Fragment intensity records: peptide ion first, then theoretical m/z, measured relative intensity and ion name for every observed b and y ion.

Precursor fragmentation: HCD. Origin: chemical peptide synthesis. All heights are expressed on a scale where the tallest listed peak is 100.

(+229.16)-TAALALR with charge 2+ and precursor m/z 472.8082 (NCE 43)
```
• 175.119:84.0% y_1+
• 288.203:4.0% y_2+
• 331.218:14.0% b_1+
• 359.240:5.0% y_3+
• 402.255:30.0% b_2+
• 472.324:6.0% y_4+
• 473.292:100.0% b_3+
• 543.361:7.0% y_5+
• 586.376:87.0% b_4+
• 614.398:17.0% y_6+
• 657.413:41.0% b_5+
```

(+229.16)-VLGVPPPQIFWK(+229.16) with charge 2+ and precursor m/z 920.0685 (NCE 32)
```
• 329.239:18.0% b_1+
• 376.276:8.0% y_1+
• 442.323:12.0% b_2+
• 499.344:44.0% b_3+
• 524.313:3.0% y_6++
• 562.355:9.0% y_2+
• 572.839:12.0% y_7++
• 598.413:100.0% b_4+
• 621.366:31.0% y_8++
• 695.465:3.0% b_5+
• 709.423:10.0% y_3+
• 822.508:4.0% y_4+
• 950.566:1.0% y_5+
• 1047.619:12.0% y_6+
• 1130.714:1.0% b_9+
• 1144.672:15.0% y_7+
• 1241.724:82.0% y_8+
• 1277.782:1.0% b_10+
• 1340.793:2.0% y_9+
• 1397.814:4.0% y_10+
• 1510.898:4.0% y_11+
```

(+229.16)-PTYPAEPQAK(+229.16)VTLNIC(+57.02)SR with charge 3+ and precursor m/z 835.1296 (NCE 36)
```
• 175.119:21.4% y_1+
• 262.151:5.7% y_2+
• 422.182:5.7% y_3+
• 428.271:25.7% b_2+
• 535.266:4.3% y_4+
• 591.334:48.6% b_3+
• 649.309:7.1% y_5+
• 660.387:10.0% y_9++
• 688.387:2.9% b_4+
• 695.906:11.4% y_10++
• 759.424:14.3% b_5+
• 762.393:10.0% y_6+
• 771.440:100.0% b_10++
• 808.461:91.4% y_12++
• 820.974:32.9% b_11++
• 863.440:30.0% y_7+
• 871.498:14.3% b_12++
• 872.982:5.7% y_13++
• 888.466:54.3% b_6+
• 908.501:4.3% y_14++
• 928.040:4.3% b_13++
• 957.027:61.4% y_15++
• 962.509:18.6% y_8+
• 985.062:15.7% b_14++
• 1038.559:15.7% y_16++
• 1041.604:14.3% b_15++
• 1089.083:5.7% y_17++
• 1113.578:5.7% b_8+
• 1121.619:4.3% b_16++
• 1165.135:25.7% b_17++
• 1319.767:7.1% y_9+
• 1390.804:5.7% y_10+
• 1615.915:15.7% y_12+
• 1913.048:4.3% y_15+
```

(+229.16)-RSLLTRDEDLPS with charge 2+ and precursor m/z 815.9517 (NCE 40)
```
• 203.103:43.2% y_2+
• 386.271:9.9% b_1+
• 473.303:2.5% b_2+
• 478.814:11.1% b_6++
• 536.327:24.7% b_7++
• 579.804:2.5% y_10++
• 586.387:3.7% b_3+
• 600.849:17.3% b_8++
• 658.362:100.0% b_9++
• 699.471:2.5% b_4+
• 714.904:3.7% b_10++
• 763.430:3.7% b_11++
• 1158.600:3.7% y_10+
• 1245.632:6.2% y_11+
```

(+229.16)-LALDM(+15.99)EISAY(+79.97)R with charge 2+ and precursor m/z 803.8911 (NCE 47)
```
• 175.119:78.0% y_1+
• 343.254:100.0% b_1+
• 414.291:76.0% b_2+
• 418.149:13.0% y_2+
• 489.186:16.0% y_3+
• 527.375:23.0% b_3+
• 576.218:17.0% y_4+
• 642.402:60.0% b_4+
• 689.302:16.0% y_5+
• 818.344:4.0% y_6+
```

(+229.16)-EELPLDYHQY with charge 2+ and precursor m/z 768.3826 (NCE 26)
```
• 310.140:11.0% y_2+
• 359.213:3.0% b_1+
• 447.199:19.0% y_3+
• 488.255:7.0% b_2+
• 601.339:23.0% b_3+
• 610.262:31.0% y_4+
• 613.816:47.0% b_8++
• 677.846:100.0% b_9++
• 698.392:1.0% b_4+
• 725.289:3.0% y_5+
• 811.476:7.0% b_5+
• 926.503:72.0% b_6+
• 935.426:6.0% y_7+
• 1048.510:2.0% y_8+
• 1089.567:44.0% b_7+
• 1226.625:13.0% b_8+
```

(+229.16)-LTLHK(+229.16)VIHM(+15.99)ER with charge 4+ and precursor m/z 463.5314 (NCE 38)
```
• 175.119:25.0% y_1+
• 294.632:7.0% y_4++
• 304.162:8.0% y_2+
• 343.254:14.0% b_1+
• 347.726:56.0% b_4++
• 351.239:100.0% b_5+++
• 384.262:35.0% b_6+++
• 421.957:5.0% b_7+++
• 444.302:42.0% b_2+
• 451.197:6.0% y_3+
• 467.643:3.0% b_8+++
• 526.355:38.0% b_5++
• 557.386:86.0% b_3+
• 575.889:26.0% b_6++
• 579.337:8.0% y_7++
• 588.256:16.0% y_4+
• 632.431:13.0% b_7++
• 647.866:1.0% y_8++
• 694.445:4.0% b_4+
• 701.340:6.0% y_5+
• 800.408:2.0% y_6+
```

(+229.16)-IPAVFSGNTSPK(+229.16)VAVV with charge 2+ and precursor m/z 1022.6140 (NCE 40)
```
• 343.254:100.0% b_1+
• 440.307:7.0% b_2+
• 511.344:23.0% b_3+
• 610.413:16.0% b_4+
• 744.518:3.0% y_5+
• 757.481:5.0% b_5+
• 829.488:6.0% b_12++
• 841.571:33.0% y_6+
• 844.513:3.0% b_6+
• 879.022:3.0% b_13++
• 914.540:3.0% b_14++
• 928.603:8.0% y_7+
• 1015.577:4.0% b_8+
• 1029.651:3.0% y_8+
• 1116.625:2.0% b_9+
• 1200.715:3.0% y_10+
• 1203.657:3.0% b_10+
• 1287.747:7.0% y_11+
• 1434.815:3.0% y_12+
• 1701.974:1.0% y_15+
```

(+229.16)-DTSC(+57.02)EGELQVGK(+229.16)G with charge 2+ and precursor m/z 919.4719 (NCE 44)
```
• 345.197:100.0% b_1+
• 433.297:16.0% y_2+
• 446.245:29.0% b_2+
• 490.319:47.0% y_3+
• 533.277:21.0% b_3+
• 589.387:28.0% y_4+
• 693.307:16.0% b_4+
• 717.446:12.0% y_5+
• 822.350:23.0% b_5+
• 830.530:6.0% y_6+
• 879.372:25.0% b_6+
• 1008.414:55.0% b_7+
• 1121.498:14.0% b_8+
• 1249.557:11.0% b_9+
```

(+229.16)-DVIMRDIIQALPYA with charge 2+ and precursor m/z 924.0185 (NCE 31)
```
• 253.118:15.0% y_2+
• 345.197:8.0% b_1+
• 350.171:79.0% y_3+
• 444.266:3.0% b_2+
• 463.255:5.0% y_4+
• 557.350:5.0% b_3+
• 593.347:3.0% b_8++
• 657.376:36.0% b_9++
• 692.895:100.0% b_10++
• 749.437:92.0% b_11++
• 797.963:12.0% b_12++
• 879.495:8.0% b_13++
• 959.518:3.0% b_6+
• 1072.602:3.0% b_7+
• 1185.686:4.0% b_8+
• 1313.745:4.0% b_9+
• 1384.782:11.0% b_10+
• 1497.866:30.0% b_11+
```

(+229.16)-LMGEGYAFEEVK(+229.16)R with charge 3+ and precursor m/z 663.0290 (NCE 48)
```
• 175.119:100.0% y_1+
• 266.692:3.0% y_2++
• 316.226:9.0% y_3++
• 343.254:91.0% b_1+
• 380.748:8.0% y_4++
• 445.269:2.0% y_5++
• 474.295:34.0% b_2+
• 518.803:2.0% y_6++
• 531.316:33.0% b_3+
• 554.322:2.0% y_7++
• 631.445:6.0% y_3+
• 660.359:33.0% b_4+
• 664.364:2.0% y_9++
• 717.380:62.0% b_5+
• 760.488:5.0% y_4+
• 880.444:21.0% b_6+
• 889.530:4.0% y_5+
• 951.481:11.0% b_7+
• 1036.599:4.0% y_6+
• 1098.549:2.0% b_8+
• 1107.636:4.0% y_7+
```